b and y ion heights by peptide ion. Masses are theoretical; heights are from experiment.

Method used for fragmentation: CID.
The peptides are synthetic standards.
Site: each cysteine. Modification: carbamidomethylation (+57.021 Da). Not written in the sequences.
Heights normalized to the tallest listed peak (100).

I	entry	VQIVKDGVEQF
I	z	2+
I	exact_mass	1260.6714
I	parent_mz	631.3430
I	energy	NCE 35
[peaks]
(228.1343, 39%) b2
(294.1448, 6%) y2
(341.2183, 29%) b3
(342.2080, 4%) b6^2
(423.1874, 8%) y3
(440.2867, 20%) b4
(461.2375, 8%) y8^2
(484.7742, 8%) b9^2
(517.7795, 6%) y9^2
(522.2559, 10%) y4
(548.8035, 57%) b10^2
(568.3817, 4%) b5
(579.2773, 4%) y5
(581.8088, 8%) y10^2
(683.4086, 4%) b6
(694.3043, 10%) y6
(740.4301, 4%) b7
(822.3992, 41%) y7
(839.4985, 25%) b8
(921.4677, 53%) y8
(968.5411, 27%) b9
(1034.5516, 100%) y9
(1096.5997, 2%) b10

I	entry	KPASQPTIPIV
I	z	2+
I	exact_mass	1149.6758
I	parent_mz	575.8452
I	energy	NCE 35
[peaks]
(328.2231, 47%) y3
(384.2242, 2%) b4
(441.3072, 2%) y4
(460.7636, 11%) b9^2
(512.2827, 7%) b5
(517.3057, 32%) b10^2
(639.4076, 5%) y6
(710.3832, 2%) b7
(823.4672, 100%) b8
(1033.6040, 2%) b10

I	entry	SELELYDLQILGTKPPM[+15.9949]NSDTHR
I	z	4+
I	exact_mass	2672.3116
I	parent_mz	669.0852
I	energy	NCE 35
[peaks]
(217.0819, 10%) b2
(312.1779, 2%) y2
(330.1660, 8%) b3
(357.4943, 3%) y9^3
(413.2256, 3%) y3
(452.8824, 5%) y12^3
(459.2086, 11%) b4
(490.5770, 11%) y13^3
(528.2525, 8%) y4
(535.7378, 28%) y9^2
(570.9579, 5%) y15^3
(572.2926, 16%) b5
(599.7853, 8%) y10^2
(608.6526, 8%) y16^3
(615.2845, 25%) y5
(646.9949, 26%) y17^3
(650.3091, 23%) y11^2
(678.8199, 100%) y12^2
(701.3494, 87%) y18^3
(729.3275, 3%) y6
(735.3560, 75%) b6
(739.0441, 54%) y19^3
(782.0582, 48%) y20^3
(791.9039, 26%) y14^2
(802.4325, 3%) b14^2
(850.3829, 8%) b7
(862.7672, 2%) y22^3
(876.3629, 2%) y7
(963.4670, 3%) b8
(969.9887, 5%) y17^2
(1051.5204, 3%) y18^2
(1070.4684, 7%) y9
(1091.5255, 15%) b9
(1204.6096, 13%) b10

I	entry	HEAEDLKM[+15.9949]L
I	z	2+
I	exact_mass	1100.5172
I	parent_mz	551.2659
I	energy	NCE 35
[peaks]
(260.6618, 8%) y4^2
(267.1088, 31%) b2
(279.1373, 38%) y2
(338.1459, 4%) b3
(407.2323, 10%) y3
(412.2009, 4%) b7^2
(467.1885, 9%) b4
(485.7186, 24%) b8^2
(520.3163, 56%) y4
(582.2155, 69%) b5
(635.3433, 6%) y5
(695.2995, 36%) b6
(764.3859, 6%) y6
(823.3945, 100%) b7
(835.4230, 42%) y7
(964.4656, 14%) y8

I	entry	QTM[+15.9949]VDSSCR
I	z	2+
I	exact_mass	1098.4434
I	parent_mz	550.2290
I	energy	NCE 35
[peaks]
(335.1496, 12%) y2
(422.1816, 31%) y3
(435.6758, 12%) y7^2
(476.2173, 6%) b4
(486.1997, 6%) y8^2
(509.2137, 81%) y4
(624.2406, 100%) y5
(723.3090, 38%) y6
(870.3444, 12%) y7

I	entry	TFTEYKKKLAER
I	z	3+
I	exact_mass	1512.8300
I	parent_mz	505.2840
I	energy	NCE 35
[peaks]
(175.1190, 3%) y1
(249.1234, 8%) b2
(308.6925, 4%) y5^2
(350.1711, 2%) b3
(372.7400, 4%) y6^2
(375.1987, 5%) y3
(385.6896, 1%) b6^2
(436.7874, 3%) y7^2
(449.7371, 2%) b7^2
(479.2137, 8%) b4
(488.2827, 18%) y4
(513.7845, 4%) b8^2
(518.3191, 16%) y8^2
(570.3266, 8%) b9^2
(582.8404, 9%) y9^2
(616.3777, 12%) y5
(633.3643, 100%) y10^2
(642.2770, 2%) b5
(670.3665, 4%) b11^2
(706.8984, 10%) y11^2
(744.4727, 3%) y6
(898.4669, 1%) b7

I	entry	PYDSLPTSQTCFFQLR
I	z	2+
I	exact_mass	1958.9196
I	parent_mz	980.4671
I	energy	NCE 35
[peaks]
(376.1503, 14%) b3
(416.2616, 2%) y3
(463.1823, 4%) b4
(563.3300, 3%) y4
(576.2664, 9%) b5
(692.8375, 5%) y11^2
(710.3984, 4%) y5
(749.3796, 2%) y12^2
(774.3668, 1%) b7
(792.8956, 1%) y13^2
(850.4091, 2%) y14^2
(861.3989, 1%) b8
(870.4291, 4%) y6
(931.9407, 2%) y15^2
(971.4767, 16%) y7
(1090.5051, 1%) b10
(1099.5353, 5%) y8
(1186.5674, 5%) y9
(1287.6150, 4%) y10
(1384.6678, 100%) y11
(1397.6042, 1%) b12
(1497.7518, 2%) y12
(1544.6726, 1%) b13
(1584.7839, 3%) y13
(1699.8108, 2%) y14
(1785.8153, 2%) b15

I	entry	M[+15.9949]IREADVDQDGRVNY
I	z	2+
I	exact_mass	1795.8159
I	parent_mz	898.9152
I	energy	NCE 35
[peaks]
(296.1241, 1%) y2
(395.1925, 1%) y3
(417.2278, 1%) b3
(426.2039, 1%) y7^2
(483.7174, 3%) y8^2
(533.2516, 1%) y9^2
(546.2704, 4%) b4
(551.2936, 3%) y4
(595.2614, 1%) b10^2
(608.3151, 100%) y5
(617.3076, 4%) b5
(623.7720, 2%) b11^2
(626.2836, 3%) y11^2
(690.8049, 1%) y12^2
(701.8226, 13%) b12^2
(723.3420, 7%) y6
(732.3345, 53%) b6
(751.3568, 13%) b13^2
(768.8555, 7%) y13^2
(808.3783, 21%) b14^2
(825.3975, 30%) y14^2
(831.4029, 8%) b7
(851.4006, 77%) y7
(946.4299, 61%) b8
(966.4276, 9%) y8
(1065.4960, 77%) y9
(1074.4884, 7%) b9
(1180.5229, 4%) y10
(1189.5154, 64%) b10
(1251.5601, 8%) y11
(1380.6027, 5%) y12

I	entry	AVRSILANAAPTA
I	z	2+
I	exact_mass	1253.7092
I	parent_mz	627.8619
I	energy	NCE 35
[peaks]
(288.1554, 38%) y3
(327.2139, 1%) b3
(359.1925, 6%) y4
(430.2296, 1%) y5
(448.7693, 2%) b9^2
(484.2878, 5%) b10^2
(527.3300, 4%) b5
(532.8142, 4%) b11^2
(542.8091, 1%) y11^2
(544.2725, 4%) y6
(583.3380, 17%) b12^2
(592.3433, 4%) y12^2
(615.3097, 3%) y7
(640.4141, 5%) b6
(711.4512, 8%) b7
(728.3937, 2%) y8
(825.4941, 4%) b8
(896.5312, 12%) b9
(967.5684, 100%) b10

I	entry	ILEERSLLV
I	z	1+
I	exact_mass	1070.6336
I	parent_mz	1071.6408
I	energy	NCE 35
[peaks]
(356.2180, 2%) b3
(485.2606, 4%) b4
(587.3875, 38%) y5
(641.3617, 19%) b5
(716.4301, 100%) y6
(728.3937, 8%) b6
(841.4778, 11%) b7
(845.4727, 4%) y7
(954.5618, 48%) b8
(958.5568, 6%) y8

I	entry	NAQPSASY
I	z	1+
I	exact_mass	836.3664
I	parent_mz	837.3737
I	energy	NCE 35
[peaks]
(314.1459, 2%) b3
(340.1503, 1%) y3
(427.1823, 1%) y4
(498.2307, 1%) b5
(524.2351, 100%) y5
(569.2678, 15%) b6
(652.2937, 9%) y6
(656.2998, 23%) b7
(723.3308, 2%) y7

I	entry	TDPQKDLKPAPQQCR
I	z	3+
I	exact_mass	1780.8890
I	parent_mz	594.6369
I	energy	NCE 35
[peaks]
(217.0819, 7%) b2
(344.6634, 47%) y5^2
(428.7083, 73%) y7^2
(463.2082, 7%) y3
(492.7558, 13%) y8^2
(549.2979, 93%) y9^2
(606.8113, 13%) y10^2
(670.8588, 60%) y11^2
(685.3151, 53%) b6
(688.3195, 87%) y5
(734.8881, 13%) y12^2
(759.3566, 7%) y6
(783.4145, 100%) y13^2
(798.3992, 20%) b7
(856.4094, 100%) y7
(926.4942, 20%) b8

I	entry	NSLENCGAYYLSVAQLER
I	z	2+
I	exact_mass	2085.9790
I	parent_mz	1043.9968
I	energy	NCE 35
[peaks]
(304.1616, 2%) y2
(315.1663, 3%) b3
(417.2456, 11%) y3
(444.2089, 4%) b4
(539.7982, 1%) y9^2
(545.3042, 20%) y4
(558.2518, 6%) b5
(616.3413, 88%) y5
(621.3299, 1%) y10^2
(656.8484, 2%) y11^2
(685.3591, 3%) y12^2
(715.4097, 28%) y6
(718.2825, 8%) b6
(765.3745, 2%) y13^2
(775.3040, 2%) b7
(802.4418, 100%) y7
(822.3959, 4%) y14^2
(846.3411, 9%) b8
(886.9172, 12%) y15^2
(915.5258, 65%) y8
(943.4593, 21%) y16^2
(986.9753, 14%) y17^2
(1009.4044, 19%) b9
(1078.5891, 86%) y9
(1172.4677, 18%) b10
(1241.6525, 72%) y10
(1285.5518, 34%) b11
(1312.6896, 9%) y11
(1369.7111, 48%) y12
(1372.5837, 13%) b12
(1471.6522, 27%) b13
(1529.7417, 26%) y13
(1542.6893, 11%) b14
(1643.7847, 27%) y14
(1670.7479, 10%) b15
(1772.8273, 15%) y15
(1783.8319, 9%) b16
(1912.8745, 14%) b17

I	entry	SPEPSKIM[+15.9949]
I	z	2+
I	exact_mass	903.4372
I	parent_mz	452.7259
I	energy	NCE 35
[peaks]
(166.0532, 4%) y1
(185.0921, 19%) b2
(279.1373, 25%) y2
(296.1622, 10%) y5^2
(314.1347, 38%) b3
(360.6835, 1%) y6^2
(407.2323, 3%) y3
(409.2098, 24%) y7^2
(494.2643, 7%) y4
(591.3171, 100%) y5
(626.3144, 1%) b6
(720.3597, 17%) y6
(739.3985, 3%) b7